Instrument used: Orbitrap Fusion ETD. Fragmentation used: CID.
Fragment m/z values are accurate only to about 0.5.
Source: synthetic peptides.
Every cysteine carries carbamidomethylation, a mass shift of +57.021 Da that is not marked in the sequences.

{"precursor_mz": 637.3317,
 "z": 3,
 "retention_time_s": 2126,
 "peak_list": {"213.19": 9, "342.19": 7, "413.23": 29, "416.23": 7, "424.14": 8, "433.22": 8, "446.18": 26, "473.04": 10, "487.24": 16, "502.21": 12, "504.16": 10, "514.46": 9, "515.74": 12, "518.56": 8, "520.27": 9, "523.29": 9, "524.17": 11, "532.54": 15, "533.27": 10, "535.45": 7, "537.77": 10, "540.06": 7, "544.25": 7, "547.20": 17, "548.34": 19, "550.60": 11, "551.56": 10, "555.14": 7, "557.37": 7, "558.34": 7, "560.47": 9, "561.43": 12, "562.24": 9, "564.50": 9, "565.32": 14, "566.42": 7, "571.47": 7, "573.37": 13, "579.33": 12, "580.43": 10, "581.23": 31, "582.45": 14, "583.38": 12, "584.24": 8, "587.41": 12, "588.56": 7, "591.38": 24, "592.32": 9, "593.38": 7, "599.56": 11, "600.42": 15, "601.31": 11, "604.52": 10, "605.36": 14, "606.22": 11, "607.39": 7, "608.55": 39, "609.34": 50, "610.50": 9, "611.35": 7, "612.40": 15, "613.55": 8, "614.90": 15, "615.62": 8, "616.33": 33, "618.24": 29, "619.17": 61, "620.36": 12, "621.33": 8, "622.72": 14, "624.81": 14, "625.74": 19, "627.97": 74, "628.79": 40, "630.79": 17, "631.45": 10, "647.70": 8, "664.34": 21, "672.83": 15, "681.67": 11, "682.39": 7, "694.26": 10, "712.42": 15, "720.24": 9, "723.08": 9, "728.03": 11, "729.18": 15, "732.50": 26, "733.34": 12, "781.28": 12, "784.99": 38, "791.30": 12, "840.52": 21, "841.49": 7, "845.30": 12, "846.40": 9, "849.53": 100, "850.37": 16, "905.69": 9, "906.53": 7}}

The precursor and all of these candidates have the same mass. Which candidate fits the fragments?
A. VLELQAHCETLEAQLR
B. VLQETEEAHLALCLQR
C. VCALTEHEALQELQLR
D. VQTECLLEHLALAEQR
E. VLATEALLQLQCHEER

Option A. How many b and y ions does each candidate match? 18 for A, 8 for B, 4 for C, 7 for D and 6 for E.

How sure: very high, 99%
Ion assignments: 416.23 is y3+, 487.24 is y4+, 616.33 is y5+, 560.47 is y9++, 664.34 is y11++, 784.99 is y13++, 849.53 is y14++, 213.19 is b2+, 342.19 is b3+, 791.30 is b7+, 591.38 is b10++, 565.32 is b5-H2O+, 712.42 is b12++ or y6-NH3+, 631.45 is precursor-H2O+++